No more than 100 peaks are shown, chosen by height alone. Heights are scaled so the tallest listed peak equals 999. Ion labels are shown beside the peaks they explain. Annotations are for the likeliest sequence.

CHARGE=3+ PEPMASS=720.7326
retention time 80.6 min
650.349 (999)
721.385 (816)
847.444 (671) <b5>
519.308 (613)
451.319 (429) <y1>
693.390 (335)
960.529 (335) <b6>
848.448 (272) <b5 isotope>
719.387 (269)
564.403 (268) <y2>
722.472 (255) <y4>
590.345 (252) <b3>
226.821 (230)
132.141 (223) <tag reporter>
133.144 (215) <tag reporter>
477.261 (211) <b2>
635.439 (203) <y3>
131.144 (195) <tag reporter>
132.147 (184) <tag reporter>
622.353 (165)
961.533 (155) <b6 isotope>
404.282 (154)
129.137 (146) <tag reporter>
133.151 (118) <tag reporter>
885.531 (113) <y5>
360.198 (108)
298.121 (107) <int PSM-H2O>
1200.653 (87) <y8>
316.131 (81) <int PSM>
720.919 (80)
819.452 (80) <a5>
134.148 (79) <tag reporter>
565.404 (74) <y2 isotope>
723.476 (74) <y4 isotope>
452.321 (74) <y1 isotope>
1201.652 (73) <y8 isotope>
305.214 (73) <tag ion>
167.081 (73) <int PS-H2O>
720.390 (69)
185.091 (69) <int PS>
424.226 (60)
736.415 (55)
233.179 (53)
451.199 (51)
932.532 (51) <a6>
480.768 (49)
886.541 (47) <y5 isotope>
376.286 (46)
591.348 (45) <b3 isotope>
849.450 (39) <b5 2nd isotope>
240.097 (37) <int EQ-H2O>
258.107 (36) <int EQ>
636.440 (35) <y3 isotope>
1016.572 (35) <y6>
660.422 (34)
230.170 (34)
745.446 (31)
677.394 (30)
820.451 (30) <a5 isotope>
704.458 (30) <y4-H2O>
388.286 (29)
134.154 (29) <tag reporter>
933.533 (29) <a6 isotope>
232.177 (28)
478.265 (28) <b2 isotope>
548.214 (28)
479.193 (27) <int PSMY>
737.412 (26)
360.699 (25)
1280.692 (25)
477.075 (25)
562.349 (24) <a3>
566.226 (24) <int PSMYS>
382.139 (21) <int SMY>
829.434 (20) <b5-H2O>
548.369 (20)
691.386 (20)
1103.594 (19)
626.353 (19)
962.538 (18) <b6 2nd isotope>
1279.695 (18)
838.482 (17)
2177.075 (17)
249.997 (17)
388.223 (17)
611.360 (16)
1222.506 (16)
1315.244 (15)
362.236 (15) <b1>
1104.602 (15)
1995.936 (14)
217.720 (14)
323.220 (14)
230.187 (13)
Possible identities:
1) [TMTpro]-GDIEQIPSMYSALK[TMTpro] 99%
PTMs: a TMTpro tag on the N-terminus and a TMTpro tag on K14
Elemental formula: C84[13C]14H160N18[15N]4O29S
Calculated monoisotopic mass: 2159.1793 Da
Error: -1.6 ppm
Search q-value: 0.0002
Measured neutral mass: 2159.176 Da

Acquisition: Proteins were proteolysed with trypsin. Data acquired on Orbitrap Fusion Lumos.